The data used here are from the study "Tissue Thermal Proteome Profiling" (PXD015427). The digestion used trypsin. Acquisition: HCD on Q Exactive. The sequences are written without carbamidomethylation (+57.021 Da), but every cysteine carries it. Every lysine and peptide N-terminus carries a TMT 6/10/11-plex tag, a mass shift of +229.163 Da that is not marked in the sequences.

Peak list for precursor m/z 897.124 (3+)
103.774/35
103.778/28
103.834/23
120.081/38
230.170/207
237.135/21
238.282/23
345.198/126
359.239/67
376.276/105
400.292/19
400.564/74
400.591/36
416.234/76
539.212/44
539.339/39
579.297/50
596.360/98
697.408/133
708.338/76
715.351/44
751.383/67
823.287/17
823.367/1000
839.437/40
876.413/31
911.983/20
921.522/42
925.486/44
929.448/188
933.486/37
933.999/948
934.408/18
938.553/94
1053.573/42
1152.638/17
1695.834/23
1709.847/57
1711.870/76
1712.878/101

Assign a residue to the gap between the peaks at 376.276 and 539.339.
The two peaks differ by 163.063; this matches tyrosine (Y), residue mass 163.063.

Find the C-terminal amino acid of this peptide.
Lysine (K).

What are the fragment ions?
120.081 -> immonium F, 230.170 -> intact tag, 345.198 -> b1, 376.276 -> y1, 416.234 -> b2, 539.339 -> y2, 579.297 -> b3, 596.360 -> y3, 697.408 -> y4, 708.338 -> b4, 715.351 -> internal-PRFNAE, 823.367 -> b5, 876.413 -> b13++, 921.522 -> y6-NH3, 925.486 -> y14-NH3++, 933.999 -> y14++, 938.553 -> y6, 1053.573 -> y7, 1152.638 -> y8

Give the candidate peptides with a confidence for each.
  DAYEDPRFNAEVDQITGYK: 0.99

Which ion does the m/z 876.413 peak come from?
The peak at m/z 876.413 is assigned to b13++, which represents the first 13 residues (DAYEDPRFNAEVD), charge 2+.